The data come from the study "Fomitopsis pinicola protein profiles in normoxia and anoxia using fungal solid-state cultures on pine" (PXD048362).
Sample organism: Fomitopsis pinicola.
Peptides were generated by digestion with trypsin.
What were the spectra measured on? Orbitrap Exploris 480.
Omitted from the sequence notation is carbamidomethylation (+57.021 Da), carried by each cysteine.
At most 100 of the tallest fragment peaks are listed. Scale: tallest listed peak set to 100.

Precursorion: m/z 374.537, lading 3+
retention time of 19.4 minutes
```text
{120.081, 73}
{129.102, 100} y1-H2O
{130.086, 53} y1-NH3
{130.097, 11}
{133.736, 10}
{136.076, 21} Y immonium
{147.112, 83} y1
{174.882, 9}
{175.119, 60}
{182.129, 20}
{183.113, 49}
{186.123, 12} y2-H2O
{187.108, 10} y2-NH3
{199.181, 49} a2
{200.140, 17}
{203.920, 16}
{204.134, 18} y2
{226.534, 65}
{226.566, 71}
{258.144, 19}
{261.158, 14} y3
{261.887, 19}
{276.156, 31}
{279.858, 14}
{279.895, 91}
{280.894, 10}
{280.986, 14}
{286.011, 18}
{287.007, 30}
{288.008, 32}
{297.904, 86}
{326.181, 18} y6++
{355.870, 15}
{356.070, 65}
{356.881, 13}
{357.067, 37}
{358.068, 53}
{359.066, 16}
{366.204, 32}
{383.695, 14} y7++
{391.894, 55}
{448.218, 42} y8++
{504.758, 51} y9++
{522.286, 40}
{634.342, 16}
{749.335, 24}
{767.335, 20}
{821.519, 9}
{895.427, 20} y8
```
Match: LLEDRYAGGK, firm
Chemical formula: C49H80N14O16
Monoisotopic mass: 1120.5877 Da
Protein: FAD-binding PCMH-type domain-containing protein (FOMPIDRAFT_90942, S8FYJ2)
Location: 117-126
Measured neutral mass: 1120.589 Da
Order taken from the database: R5-A7